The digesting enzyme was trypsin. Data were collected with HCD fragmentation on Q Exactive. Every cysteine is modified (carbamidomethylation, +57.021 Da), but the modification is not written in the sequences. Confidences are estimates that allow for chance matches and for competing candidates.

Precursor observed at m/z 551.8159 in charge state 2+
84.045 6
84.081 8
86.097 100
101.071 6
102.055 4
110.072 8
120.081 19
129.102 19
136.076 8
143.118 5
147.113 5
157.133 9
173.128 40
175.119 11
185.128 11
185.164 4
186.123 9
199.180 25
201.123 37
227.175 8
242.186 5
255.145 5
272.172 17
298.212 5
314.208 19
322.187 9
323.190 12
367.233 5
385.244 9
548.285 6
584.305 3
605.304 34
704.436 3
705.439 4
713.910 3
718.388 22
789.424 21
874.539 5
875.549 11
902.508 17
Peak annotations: y1 175.119, y2 272.172, y4 548.285, y5 605.304, y6 718.388, y7 789.424, y8 902.508, b2 201.123, b3 314.208, b4 385.244, y2-NH3 255.145, b4-H2O 367.233, a2 173.128, internal LA-CO 157.133, internal LA 185.128, internal IL-CO 199.180, internal IL 227.175, internal ILA 298.212, Imm-E-H2O 84.045, Imm-L/I 86.097, Imm-E 102.055, Imm-F 120.081
Proposed sequence: SILALGFEPR [0.99]
Precursor mass error: -0.9 ppm | Precursor neutral mass: 1101.617 Da | Residues whose order the peaks leave open: S1-I2, F7-E8